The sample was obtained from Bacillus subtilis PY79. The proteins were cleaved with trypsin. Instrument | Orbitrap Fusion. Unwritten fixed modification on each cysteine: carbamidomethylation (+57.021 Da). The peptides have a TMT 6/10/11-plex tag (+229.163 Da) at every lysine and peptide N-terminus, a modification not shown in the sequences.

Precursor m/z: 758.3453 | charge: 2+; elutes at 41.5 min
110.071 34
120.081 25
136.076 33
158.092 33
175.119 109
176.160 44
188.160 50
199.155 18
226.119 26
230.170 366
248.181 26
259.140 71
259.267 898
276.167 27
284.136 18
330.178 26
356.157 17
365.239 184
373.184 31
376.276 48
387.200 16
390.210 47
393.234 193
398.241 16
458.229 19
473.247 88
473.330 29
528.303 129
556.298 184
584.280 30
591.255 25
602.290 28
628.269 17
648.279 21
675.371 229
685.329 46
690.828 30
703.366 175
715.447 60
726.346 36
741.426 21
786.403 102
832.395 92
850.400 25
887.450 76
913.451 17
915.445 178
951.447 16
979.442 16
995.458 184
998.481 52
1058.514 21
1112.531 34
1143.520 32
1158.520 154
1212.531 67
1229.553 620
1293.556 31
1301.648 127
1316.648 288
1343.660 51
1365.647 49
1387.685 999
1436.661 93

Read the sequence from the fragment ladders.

Precursor at m/z 758.3453 and 2+, hence neutral mass 1514.676 Da.

With water plus a proton (19.018) as the starting point, the y ladder from the C-terminus reads:
y1 175.119: +156.101 = R
y2 276.167: +101.048 = T
y3 390.210: +114.043 = N
Remainder from the last y ion to MH+: 1125.47 = an unresolved gap

b ladder, read from the N-terminal end, beginning with a proton (1.007):
b1 393.234: +392.227 = Y with the terminal +229.16
b2 556.298: +163.064 = Y
b3 703.366: +147.068 = F
b4 850.400: +147.034 = M(+15.99)
b5 979.442: +129.042 = E

Across the two ladders, b 979.442 to the complement of y 390.210: 147.04 = M(+15.99)

Sequence matched: YYFM(+15.99)EM(+15.99)NTR (theoretical mass 1514.674 Da).

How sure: high, 99%
Peak identities: 175.119 (y1 +R) | 276.167 (y2 +T) | 390.210 (y3 +N) | 393.234 (b1 +Y) | 556.298 (b2 +Y) | 703.366 (b3 +F) | 850.400 (b4 +M(+15.99)) | 979.442 (b5 +E) | 158.092 (y1-NH3) | 259.140 (y2-NH3) | 373.184 (y3-NH3) | 473.247 (y4-CH4SO) | 602.290 (y5-CH4SO) | 648.279 (y5-H2O) | 786.403 (b4-CH4SO) | 832.395 (b4-H2O) | 915.445 (b5-CH4SO) | 365.239 (a1) | 528.303 (a2) | 675.371 (a3) | 951.447 (a5) | 726.346 (precursor-CH4SO^2+) | 120.081 (Imm-F) | 136.076 (Imm-Y) | 230.170 (tag ion)